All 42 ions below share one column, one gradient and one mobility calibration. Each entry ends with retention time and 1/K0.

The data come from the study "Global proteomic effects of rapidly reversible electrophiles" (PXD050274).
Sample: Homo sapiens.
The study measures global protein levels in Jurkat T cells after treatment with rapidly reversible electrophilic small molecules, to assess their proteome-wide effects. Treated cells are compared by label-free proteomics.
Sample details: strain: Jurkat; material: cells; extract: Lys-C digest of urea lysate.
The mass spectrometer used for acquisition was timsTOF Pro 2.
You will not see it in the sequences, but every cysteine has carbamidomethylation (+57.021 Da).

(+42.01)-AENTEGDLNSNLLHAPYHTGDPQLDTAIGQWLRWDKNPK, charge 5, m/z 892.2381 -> 1/K0 1.047, RT 44.9 min
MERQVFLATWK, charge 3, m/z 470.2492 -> 1/K0 0.726, RT 32.3 min
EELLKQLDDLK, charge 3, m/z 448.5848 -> 1/K0 0.743, RT 34.0 min
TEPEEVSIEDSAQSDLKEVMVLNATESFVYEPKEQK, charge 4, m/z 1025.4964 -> 1/K0 1.165, RT 44.7 min
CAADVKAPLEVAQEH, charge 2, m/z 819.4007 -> 1/K0 1.039, RT 26.4 min
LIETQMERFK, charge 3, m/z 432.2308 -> 1/K0 0.731, RT 26.4 min
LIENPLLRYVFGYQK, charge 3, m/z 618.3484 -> 1/K0 0.814, RT 46.8 min
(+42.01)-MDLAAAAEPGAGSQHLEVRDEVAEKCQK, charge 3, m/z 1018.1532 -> 1/K0 1.079, RT 31.3 min
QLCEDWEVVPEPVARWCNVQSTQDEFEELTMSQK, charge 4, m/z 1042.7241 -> 1/K0 1.035, RT 45.7 min
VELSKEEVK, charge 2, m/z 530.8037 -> 1/K0 0.864, RT 20.4 min
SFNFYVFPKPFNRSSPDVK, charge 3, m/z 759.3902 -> 1/K0 0.893, RT 37.5 min
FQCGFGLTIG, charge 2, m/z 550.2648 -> 1/K0 0.835, RT 42.5 min
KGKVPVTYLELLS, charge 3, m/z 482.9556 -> 1/K0 0.724, RT 38.0 min
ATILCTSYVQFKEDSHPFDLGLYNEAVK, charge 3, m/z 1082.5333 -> 1/K0 1.125, RT 41.2 min
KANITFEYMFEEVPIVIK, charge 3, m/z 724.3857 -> 1/K0 0.941, RT 47.2 min
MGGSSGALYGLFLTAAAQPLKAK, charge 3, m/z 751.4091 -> 1/K0 1.022, RT 45.5 min
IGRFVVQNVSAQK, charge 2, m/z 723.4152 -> 1/K0 0.973, RT 24.9 min
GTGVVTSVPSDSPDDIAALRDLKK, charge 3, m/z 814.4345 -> 1/K0 0.946, RT 32.5 min
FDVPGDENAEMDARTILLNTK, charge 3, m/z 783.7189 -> 1/K0 1.001, RT 39.4 min
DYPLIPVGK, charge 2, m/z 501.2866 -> 1/K0 0.792, RT 34.6 min
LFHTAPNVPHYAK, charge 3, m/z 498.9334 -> 1/K0 0.810, RT 23.1 min
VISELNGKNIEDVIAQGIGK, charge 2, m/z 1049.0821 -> 1/K0 1.212, RT 40.5 min
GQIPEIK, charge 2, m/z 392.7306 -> 1/K0 0.710, RT 24.1 min
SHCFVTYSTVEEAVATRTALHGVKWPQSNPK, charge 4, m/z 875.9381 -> 1/K0 1.035, RT 35.9 min
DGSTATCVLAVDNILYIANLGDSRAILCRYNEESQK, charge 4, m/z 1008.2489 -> 1/K0 1.103, RT 50.0 min
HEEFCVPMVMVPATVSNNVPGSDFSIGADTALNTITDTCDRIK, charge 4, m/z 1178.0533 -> 1/K0 1.003, RT 48.0 min
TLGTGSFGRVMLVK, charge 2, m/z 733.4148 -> 1/K0 1.028, RT 33.0 min
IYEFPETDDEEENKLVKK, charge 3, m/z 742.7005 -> 1/K0 0.906, RT 28.2 min
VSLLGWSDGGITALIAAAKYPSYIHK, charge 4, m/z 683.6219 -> 1/K0 0.910, RT 48.9 min
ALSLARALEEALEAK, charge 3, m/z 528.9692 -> 1/K0 0.780, RT 45.8 min
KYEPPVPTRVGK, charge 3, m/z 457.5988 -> 1/K0 0.765, RT 20.5 min
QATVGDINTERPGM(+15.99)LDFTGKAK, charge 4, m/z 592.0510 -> 1/K0 0.858, RT 27.8 min
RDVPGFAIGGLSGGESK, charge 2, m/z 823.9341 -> 1/K0 1.037, RT 31.4 min
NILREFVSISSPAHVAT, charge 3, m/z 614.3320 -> 1/K0 0.794, RT 38.5 min
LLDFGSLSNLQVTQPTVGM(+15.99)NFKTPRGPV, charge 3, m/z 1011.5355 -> 1/K0 1.033, RT 42.8 min
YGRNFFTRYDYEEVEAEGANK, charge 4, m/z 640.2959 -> 1/K0 0.880, RT 30.5 min
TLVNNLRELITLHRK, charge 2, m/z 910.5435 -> 1/K0 1.103, RT 40.3 min
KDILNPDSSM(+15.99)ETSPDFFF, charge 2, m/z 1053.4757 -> 1/K0 1.156, RT 44.9 min
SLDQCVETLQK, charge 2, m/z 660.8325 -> 1/K0 0.929, RT 26.7 min
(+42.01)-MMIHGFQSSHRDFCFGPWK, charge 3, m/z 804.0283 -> 1/K0 0.958, RT 40.0 min
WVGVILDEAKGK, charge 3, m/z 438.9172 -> 1/K0 0.758, RT 31.9 min
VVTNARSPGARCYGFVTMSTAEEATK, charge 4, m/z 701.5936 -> 1/K0 0.952, RT 28.2 min